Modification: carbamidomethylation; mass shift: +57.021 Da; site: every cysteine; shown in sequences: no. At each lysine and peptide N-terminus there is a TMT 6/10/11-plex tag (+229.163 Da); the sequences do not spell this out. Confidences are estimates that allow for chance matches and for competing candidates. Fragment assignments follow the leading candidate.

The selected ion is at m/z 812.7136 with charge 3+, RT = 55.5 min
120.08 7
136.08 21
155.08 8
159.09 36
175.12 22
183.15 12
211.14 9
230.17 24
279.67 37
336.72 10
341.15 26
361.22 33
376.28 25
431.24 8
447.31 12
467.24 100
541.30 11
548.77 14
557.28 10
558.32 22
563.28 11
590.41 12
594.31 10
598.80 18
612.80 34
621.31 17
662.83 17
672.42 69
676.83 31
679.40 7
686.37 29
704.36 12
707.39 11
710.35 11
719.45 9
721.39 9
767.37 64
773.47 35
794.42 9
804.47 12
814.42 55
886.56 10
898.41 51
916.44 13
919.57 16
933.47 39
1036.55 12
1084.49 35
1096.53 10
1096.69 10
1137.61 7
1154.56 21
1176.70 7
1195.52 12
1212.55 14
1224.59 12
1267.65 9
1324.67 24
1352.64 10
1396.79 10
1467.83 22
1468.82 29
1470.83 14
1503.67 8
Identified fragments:
120.08 Imm-F
136.08 Imm-Y
159.09 Imm-W
175.12 y1
230.17 cleaved tag
279.67 b3²⁺
361.22 y3
467.24 b6²⁺
541.30 b3-NH3
548.77 b7²⁺
558.32 b3
563.28 y5
612.80 b8²⁺
676.83 b9²⁺
704.36 b4-NH3
710.35 y6
721.39 b4
767.37 y7
898.41 y8
916.44 b6-NH3
933.47 b6
1084.49 y9
1096.53 b7
1195.52 y10-NH3
1212.55 y10
1224.59 b8
1352.64 b9
1503.67 y12
Interpretation: RGDYPDYQQWMGFSDSVR
Match probability: 0.99
Precursor error: +0.9 ppm
Intensity explained: 53%
Bond coverage: 12 of 17
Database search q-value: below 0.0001
Probably co-isolated: GYSGISLETLK, 2+, precursor 813.48. Ions: y1 376.28, y3 590.41, b4 594.31, b5 707.39, y4 719.45, b6 794.42, y6 919.57, b8 1036.55, b9 1137.61, y9 1176.70

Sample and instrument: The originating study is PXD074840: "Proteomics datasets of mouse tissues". The biological material was derived from Mus musculus. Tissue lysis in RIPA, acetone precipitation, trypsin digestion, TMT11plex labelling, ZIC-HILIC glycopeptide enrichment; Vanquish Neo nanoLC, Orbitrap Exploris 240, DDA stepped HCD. The sample: strain: C57BL/6N; sex: male and female mixed in TMT set. Proteins were cut into peptides with trypsin. Spectra from Orbitrap Exploris 240, fragmentation method HCD.